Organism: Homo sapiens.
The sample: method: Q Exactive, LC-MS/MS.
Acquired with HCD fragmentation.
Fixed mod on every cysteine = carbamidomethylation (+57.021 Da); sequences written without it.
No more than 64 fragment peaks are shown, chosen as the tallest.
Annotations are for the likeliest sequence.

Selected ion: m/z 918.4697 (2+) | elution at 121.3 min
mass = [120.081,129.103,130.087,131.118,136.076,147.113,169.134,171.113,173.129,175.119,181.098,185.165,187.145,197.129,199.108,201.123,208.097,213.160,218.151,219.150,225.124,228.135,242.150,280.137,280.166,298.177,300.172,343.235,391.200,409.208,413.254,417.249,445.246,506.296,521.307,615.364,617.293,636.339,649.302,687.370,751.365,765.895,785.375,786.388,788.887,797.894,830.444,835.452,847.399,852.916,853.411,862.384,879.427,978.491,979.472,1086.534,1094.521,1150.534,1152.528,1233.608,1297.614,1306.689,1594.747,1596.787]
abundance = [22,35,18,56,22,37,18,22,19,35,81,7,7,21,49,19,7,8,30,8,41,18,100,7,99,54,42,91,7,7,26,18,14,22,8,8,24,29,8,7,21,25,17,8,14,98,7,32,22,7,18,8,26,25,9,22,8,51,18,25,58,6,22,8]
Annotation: imm F at 120.081, y1-18 at 129.103, y1-17 at 130.087, y1 at 147.113, y2-17 at 201.123, y2 at 218.151, b2-17 at 225.124, b2 at 242.150, int PTV-18 at 280.166, int PTV at 298.177, int PTVF at 445.246, b5-18 at 521.307, int PTVFGD at 617.293, y6 at 636.339, y12(2+) at 649.302, y7-64 at 687.370, y7 at 751.365, y15-64(2+) at 765.895, y15-18(2+) at 788.887, y15(2+) at 797.894, y16-18(2+) at 852.916, y16-17(2+) at 853.411, y8 at 879.427, y9 at 978.491, y11 at 1150.534, y12-64 at 1233.608, y12 at 1297.614
Ranking: {"IQPTVFGDVQDGM(+15.99)TIAK": "99%"}
Elemental formula: C80H130N20O27S
Calculated monoisotopic mass: 1834.9135 Da
Precursor error: +6.2 ppm
Backbone bonds with an ion: 9 of 16
From protein: Aldehyde dehydrogenase, mitochondrial (ALDH2, P05091)
Taxon: Homo sapiens